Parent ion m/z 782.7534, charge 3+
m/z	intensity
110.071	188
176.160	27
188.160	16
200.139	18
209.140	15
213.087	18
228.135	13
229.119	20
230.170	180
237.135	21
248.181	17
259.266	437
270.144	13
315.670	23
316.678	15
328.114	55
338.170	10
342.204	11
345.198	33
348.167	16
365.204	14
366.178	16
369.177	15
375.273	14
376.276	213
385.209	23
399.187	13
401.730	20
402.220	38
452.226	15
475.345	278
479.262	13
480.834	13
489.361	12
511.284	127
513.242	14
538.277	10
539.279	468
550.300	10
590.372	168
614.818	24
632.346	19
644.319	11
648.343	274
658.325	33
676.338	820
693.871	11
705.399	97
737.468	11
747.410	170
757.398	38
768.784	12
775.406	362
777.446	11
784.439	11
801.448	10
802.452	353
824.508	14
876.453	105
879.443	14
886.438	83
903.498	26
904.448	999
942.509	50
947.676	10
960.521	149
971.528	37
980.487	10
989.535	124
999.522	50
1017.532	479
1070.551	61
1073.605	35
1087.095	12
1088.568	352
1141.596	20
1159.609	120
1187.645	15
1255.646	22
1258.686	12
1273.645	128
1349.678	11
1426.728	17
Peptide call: [+229.1629]-DGHHVELAANIGTPDDVK[+229.1629] 0.99
Mods: a TMT 6/10/11-plex tag on the N-terminus and a TMT 6/10/11-plex tag on K18; Share of listed intensity explained: 89%; Backbone bonds with an ion: 17 of 17; Protein match: Phosphoenolpyruvate-protein phosphotransferase (ptsI, P08838); Protein positions: 265-282; Measured neutral mass: 2345.238 Da; Order taken from the database: none
Fragment assignments:
904.448 b6
676.338 b4
1017.532 b7
539.279 b3
775.406 b5
802.452 y5
1088.568 b8
475.345 y2
648.343 a4
376.276 y1
110.071 immonium H
230.170 tag ion
747.410 a5
590.372 y3
960.521 y7
1273.645 b10
511.284 a3
989.535 a7
1159.609 b9
876.453 a6
705.399 y4
886.438 b6-H2O
1070.551 b8-H2O
328.114 internal PDD
942.509 y7-H2O
999.522 b7-H2O
402.220 b2
757.398 b5-H2O
1073.605 y8
345.198 b1
658.325 b4-H2O
903.498 y6
385.209 internal ELAA
1255.646 b10-H2O
237.135 internal HV
401.730 y5++
1141.596 b9-H2O
229.119 internal VE
213.087 internal PD
200.139 internal NI-CO
1426.728 b12-NH3
366.178 internal HVE
348.167 internal HVE-H2O
209.140 internal HV-CO
1187.645 y9
270.144 b3++
228.135 internal NI
479.262 internal HVEL
1258.686 y10
784.439 y5-H2O
342.204 internal VEL
693.871 b11++

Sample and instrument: In terms of species, the sample is from Bacillus subtilis PY79. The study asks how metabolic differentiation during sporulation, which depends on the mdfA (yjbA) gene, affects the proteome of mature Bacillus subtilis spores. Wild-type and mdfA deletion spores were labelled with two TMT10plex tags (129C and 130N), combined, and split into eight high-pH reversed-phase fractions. Recorded for this sample: strain: PY79; material: mature spores; extract: high pH reversed-phase peptide fraction; fraction: 2. The sample was digested using trypsin. Tandem mass spectra were obtained on Orbitrap Fusion.